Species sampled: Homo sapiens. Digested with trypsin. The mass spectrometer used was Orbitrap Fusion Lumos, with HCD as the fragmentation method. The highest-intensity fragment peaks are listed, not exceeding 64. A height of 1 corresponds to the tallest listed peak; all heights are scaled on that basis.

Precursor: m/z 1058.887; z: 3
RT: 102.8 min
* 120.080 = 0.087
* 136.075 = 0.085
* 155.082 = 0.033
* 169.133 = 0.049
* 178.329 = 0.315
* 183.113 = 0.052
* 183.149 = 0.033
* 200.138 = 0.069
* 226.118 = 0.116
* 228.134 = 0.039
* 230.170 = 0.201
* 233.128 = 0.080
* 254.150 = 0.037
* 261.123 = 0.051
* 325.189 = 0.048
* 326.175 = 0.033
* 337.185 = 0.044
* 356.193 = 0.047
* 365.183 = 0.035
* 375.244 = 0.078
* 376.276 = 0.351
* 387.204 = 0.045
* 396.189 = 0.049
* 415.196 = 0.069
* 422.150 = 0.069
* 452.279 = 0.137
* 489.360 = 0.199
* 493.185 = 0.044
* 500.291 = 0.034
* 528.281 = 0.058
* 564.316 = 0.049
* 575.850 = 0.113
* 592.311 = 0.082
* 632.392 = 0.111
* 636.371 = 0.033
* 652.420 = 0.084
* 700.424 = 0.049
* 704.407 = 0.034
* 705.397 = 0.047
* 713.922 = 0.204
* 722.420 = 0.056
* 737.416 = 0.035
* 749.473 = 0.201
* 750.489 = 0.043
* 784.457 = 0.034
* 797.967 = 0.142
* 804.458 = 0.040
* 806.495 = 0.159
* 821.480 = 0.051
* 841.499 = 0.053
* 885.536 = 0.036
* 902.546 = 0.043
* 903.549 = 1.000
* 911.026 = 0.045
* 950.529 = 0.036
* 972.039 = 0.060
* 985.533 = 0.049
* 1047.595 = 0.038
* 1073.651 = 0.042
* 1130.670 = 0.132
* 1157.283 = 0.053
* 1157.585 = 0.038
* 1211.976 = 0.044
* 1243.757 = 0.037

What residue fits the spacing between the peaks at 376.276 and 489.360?
The step is 113.084; leucine or isoleucine (L/I) has residue mass 113.084 and matches it.

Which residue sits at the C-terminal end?
K, lysine.

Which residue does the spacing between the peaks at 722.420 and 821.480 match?
Between the peaks lies a gap of 99.060, matching valine (V), for which the residue mass is 99.068.

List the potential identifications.
QVQGPVLVEDTC[Carbamidomethyl]LC[Carbamidomethyl]FNALGGLPGPYIK[TMT6plex] 99%

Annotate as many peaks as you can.
120.08 (imm F), 136.08 (imm Y), 155.08 (int GP), 200.14 (a2), 228.13 (b2), 230.17 (tag ion), 233.13 (int PY-CO), 254.15 (int GPV), 261.12 (int PY), 325.19 (int GGLP), 356.19 (b3), 375.24 (y4^2), 376.28 (y1), 396.19 (b4-NH3), 415.20 (int PGPY), 422.15 (int C[Carbamidomethyl]FN), 452.28 (y6^2), 489.36 (y2), 493.19 (int C[Carbamidomethyl]FNA), 528.28 (int PGPYI), 592.31 (b6-NH3), 652.42 (y3), 704.41 (b7-H2O), 705.40 (b7-NH3), 722.42 (b7), 749.47 (y4), 804.46 (b8-NH3), 806.50 (y5), 821.48 (b8), 903.55 (y6), 950.53 (b9), 1073.65 (y8), 1130.67 (y9), 1243.76 (y10)

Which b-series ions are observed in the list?
b2, b3, b7, b8 and b9.

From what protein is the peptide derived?
Inosine triphosphate pyrophosphatase (ITPA, Q9BY32), residues 63 to 89.

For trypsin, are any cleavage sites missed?
Zero missed sites.

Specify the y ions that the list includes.
y1, y2, y3, y4, y5, y6, y8, y9 and y10.